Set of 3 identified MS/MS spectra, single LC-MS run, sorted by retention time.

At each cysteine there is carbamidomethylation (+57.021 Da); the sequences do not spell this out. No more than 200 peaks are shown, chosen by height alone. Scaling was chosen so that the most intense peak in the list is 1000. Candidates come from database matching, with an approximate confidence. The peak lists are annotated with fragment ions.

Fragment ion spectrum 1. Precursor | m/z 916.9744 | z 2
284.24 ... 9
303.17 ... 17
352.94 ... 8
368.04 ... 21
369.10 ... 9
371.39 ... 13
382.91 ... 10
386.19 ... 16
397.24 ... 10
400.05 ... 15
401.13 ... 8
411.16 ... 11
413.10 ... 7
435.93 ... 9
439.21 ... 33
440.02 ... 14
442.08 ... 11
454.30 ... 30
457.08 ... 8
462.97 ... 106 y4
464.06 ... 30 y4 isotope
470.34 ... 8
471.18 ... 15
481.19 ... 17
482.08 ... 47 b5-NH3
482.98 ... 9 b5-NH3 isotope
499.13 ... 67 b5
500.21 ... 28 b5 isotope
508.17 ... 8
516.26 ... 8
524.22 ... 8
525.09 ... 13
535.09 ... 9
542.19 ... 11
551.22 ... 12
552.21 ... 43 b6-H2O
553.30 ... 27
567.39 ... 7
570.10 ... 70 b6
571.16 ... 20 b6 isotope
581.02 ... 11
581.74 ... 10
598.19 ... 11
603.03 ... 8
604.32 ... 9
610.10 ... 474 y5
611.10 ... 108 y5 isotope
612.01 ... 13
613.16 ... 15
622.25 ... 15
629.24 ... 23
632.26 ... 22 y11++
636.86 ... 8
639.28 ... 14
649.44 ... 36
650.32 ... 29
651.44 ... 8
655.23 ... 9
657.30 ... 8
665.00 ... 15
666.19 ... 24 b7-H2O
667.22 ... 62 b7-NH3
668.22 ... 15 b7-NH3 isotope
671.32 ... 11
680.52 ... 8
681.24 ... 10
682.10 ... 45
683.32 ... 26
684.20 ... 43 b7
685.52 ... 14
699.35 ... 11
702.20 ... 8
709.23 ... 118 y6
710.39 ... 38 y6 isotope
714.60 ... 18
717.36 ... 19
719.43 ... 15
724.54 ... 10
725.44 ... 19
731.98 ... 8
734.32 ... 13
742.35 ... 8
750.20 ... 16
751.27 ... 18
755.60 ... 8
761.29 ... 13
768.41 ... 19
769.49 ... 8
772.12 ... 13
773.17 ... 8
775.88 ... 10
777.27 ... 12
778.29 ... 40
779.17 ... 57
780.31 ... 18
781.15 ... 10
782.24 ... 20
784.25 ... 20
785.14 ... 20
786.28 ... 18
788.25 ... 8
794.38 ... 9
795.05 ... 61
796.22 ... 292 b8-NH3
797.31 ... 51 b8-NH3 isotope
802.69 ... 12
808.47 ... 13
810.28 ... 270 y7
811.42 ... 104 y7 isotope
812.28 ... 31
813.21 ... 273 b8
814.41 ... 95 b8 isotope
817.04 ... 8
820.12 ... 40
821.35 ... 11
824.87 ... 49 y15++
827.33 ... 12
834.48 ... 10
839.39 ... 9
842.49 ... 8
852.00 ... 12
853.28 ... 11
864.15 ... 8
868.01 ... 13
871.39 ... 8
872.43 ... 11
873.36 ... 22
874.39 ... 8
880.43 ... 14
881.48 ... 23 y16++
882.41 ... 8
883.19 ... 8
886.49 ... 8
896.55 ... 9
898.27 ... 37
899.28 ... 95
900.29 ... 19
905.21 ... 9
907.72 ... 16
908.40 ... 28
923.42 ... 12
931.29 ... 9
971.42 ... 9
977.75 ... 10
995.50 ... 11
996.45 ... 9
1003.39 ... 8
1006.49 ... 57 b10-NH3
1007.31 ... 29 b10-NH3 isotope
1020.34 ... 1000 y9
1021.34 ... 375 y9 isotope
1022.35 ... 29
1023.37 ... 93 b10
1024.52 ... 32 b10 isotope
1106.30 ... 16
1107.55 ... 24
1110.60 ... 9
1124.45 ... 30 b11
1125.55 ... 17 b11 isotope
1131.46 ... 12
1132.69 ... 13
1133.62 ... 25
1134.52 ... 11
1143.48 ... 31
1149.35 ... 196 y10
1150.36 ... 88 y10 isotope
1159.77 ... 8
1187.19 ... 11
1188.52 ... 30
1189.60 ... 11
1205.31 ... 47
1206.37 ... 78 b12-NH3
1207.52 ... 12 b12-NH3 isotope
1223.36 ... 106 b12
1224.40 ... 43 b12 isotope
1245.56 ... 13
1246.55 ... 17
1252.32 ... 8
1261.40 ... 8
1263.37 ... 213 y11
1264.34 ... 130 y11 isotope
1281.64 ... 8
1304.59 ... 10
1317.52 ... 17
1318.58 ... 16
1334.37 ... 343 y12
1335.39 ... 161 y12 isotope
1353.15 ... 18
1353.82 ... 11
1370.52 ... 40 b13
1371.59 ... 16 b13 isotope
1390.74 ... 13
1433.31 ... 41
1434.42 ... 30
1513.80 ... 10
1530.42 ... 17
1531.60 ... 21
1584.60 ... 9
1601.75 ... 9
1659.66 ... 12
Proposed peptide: ALSQVANEPITVFCAGR (0.99)
Elemental formula: C79H129N23O25S
Calculated mass: 1831.9251 Da
Intensity explained: 70%
Bond coverage: 10 of 16
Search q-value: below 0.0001
Taxon: Escherichia coli

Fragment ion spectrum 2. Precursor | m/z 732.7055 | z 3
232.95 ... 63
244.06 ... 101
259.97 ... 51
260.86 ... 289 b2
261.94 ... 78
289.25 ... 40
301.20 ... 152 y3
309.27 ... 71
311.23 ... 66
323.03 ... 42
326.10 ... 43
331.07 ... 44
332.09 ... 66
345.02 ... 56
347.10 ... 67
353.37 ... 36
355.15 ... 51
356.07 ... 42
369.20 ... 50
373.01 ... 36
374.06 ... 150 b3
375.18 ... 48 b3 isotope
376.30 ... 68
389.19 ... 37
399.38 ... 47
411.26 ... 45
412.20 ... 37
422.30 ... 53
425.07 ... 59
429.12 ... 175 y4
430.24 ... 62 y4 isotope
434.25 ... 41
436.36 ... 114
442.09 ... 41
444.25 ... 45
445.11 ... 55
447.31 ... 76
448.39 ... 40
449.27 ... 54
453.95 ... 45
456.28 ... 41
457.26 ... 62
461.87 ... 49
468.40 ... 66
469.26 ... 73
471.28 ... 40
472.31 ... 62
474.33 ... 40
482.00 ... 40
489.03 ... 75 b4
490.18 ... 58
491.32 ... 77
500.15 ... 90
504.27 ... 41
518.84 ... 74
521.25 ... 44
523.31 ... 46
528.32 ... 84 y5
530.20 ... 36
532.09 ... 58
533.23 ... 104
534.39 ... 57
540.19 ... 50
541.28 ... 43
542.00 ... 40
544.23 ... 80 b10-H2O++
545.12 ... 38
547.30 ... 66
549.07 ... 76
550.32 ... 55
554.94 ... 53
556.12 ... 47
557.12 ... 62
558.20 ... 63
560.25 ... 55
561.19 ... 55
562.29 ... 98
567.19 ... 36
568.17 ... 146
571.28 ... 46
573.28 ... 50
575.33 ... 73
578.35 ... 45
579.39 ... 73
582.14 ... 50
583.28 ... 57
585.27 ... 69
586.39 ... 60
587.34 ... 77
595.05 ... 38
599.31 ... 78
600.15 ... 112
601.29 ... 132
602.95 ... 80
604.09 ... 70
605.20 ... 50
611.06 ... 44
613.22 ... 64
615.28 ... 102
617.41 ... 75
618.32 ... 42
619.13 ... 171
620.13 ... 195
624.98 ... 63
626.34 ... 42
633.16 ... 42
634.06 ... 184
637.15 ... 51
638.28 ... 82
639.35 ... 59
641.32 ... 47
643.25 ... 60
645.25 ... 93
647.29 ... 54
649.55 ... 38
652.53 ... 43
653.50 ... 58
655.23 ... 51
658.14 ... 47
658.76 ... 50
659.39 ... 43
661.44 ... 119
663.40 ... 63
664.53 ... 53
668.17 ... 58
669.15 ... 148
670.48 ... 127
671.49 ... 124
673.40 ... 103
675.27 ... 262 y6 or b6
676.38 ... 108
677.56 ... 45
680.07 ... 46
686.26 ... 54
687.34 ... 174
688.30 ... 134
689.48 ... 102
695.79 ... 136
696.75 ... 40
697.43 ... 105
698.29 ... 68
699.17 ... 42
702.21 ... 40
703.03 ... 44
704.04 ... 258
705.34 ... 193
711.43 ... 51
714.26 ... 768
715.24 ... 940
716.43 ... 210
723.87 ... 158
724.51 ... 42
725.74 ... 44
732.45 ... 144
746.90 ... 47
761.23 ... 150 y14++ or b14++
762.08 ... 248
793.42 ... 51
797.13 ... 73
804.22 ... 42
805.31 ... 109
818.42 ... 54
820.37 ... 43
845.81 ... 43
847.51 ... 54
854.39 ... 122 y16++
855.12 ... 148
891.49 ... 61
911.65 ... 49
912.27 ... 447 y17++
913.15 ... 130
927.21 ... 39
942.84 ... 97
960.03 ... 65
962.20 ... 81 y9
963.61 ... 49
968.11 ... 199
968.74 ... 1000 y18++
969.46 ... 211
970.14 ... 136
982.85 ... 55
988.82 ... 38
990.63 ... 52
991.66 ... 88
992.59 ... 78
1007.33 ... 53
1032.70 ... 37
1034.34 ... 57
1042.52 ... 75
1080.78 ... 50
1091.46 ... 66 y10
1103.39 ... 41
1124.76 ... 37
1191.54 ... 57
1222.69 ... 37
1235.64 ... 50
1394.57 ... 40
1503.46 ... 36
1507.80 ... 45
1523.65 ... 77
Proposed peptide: IM[Oxidation]LDGEPYAVEASEFVKPGK (0.99)
Elemental formula: C99H154N22O32S
Calculated mass: 2195.0820 Da
Intensity explained: 18%
Bond coverage: 8 of 19
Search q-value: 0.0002
Taxon: Escherichia coli

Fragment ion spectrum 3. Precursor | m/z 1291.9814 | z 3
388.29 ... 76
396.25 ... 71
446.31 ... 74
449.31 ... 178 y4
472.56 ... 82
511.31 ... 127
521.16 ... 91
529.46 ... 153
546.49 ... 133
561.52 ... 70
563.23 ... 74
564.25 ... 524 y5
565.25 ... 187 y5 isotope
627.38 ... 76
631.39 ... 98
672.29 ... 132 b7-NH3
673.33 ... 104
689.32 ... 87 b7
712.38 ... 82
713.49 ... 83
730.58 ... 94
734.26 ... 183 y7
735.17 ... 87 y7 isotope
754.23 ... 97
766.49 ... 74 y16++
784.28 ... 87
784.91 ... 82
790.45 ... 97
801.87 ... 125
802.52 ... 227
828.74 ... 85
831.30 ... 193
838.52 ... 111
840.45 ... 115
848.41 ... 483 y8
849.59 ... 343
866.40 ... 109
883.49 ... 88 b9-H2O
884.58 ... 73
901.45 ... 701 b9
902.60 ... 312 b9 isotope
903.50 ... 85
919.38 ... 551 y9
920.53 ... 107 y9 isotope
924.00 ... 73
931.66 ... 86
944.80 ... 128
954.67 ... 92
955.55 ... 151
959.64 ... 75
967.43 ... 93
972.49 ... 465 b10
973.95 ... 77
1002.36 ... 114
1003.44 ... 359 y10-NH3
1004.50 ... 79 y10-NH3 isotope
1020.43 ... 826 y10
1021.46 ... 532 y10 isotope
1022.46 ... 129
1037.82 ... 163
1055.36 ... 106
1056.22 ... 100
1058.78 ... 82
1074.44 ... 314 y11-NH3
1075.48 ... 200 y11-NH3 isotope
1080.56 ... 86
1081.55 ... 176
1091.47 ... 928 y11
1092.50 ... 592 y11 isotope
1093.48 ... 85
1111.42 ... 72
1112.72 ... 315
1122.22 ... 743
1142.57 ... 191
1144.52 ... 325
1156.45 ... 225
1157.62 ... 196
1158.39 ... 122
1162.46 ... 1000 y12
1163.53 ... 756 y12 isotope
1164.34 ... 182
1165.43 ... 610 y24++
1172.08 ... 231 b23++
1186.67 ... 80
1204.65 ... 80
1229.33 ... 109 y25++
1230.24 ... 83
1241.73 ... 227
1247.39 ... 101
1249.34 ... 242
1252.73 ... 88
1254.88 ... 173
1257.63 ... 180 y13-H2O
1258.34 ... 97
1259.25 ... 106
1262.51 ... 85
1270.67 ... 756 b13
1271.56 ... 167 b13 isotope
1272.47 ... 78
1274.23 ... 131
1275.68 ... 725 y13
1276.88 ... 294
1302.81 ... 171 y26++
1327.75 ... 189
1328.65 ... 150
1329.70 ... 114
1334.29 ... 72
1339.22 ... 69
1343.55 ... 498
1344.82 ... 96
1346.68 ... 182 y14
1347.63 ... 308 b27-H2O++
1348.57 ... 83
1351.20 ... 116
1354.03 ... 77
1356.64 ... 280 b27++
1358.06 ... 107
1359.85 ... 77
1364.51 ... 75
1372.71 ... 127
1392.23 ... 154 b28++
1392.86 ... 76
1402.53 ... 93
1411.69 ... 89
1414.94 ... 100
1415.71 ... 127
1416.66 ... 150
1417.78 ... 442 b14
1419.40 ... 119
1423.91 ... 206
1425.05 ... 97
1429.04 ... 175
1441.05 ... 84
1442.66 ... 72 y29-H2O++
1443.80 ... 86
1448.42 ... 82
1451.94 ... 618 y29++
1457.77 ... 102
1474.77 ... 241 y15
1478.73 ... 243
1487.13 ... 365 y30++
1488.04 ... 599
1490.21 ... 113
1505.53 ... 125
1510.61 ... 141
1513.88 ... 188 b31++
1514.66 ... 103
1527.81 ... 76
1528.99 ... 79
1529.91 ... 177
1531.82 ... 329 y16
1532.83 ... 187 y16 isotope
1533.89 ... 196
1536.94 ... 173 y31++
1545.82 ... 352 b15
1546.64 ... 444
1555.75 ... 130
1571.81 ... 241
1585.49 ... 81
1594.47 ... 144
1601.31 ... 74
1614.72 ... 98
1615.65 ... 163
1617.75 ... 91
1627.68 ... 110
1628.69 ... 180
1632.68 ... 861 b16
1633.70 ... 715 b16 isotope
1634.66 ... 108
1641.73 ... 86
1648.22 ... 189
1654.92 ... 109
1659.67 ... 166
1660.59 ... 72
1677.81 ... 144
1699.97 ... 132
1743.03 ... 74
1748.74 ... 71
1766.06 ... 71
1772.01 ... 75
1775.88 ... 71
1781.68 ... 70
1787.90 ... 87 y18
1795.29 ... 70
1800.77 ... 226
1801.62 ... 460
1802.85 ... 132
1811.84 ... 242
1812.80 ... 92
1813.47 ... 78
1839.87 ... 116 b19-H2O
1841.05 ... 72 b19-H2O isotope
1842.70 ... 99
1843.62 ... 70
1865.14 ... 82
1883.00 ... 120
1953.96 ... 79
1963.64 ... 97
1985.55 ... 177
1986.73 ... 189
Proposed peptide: FAGDLGQLVAGQIM[Oxidation]QSPAGQTQQGQALAATANGIDSNTK (0.99)
Elemental formula: C162H265N49O59S
Calculated mass: 3872.8963 Da
Intensity explained: 48%
Bond coverage: 21 of 38
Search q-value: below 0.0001
Taxon: Escherichia coli

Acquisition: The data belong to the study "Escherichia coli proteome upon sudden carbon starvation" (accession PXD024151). Sample source (organism): Escherichia coli. Sample conditions: material: cells. The sample was digested using trypsin. Spectra from LTQ Orbitrap Elite, fragmentation method CID. The fragment scans are low resolution (about ±0.5 m/z).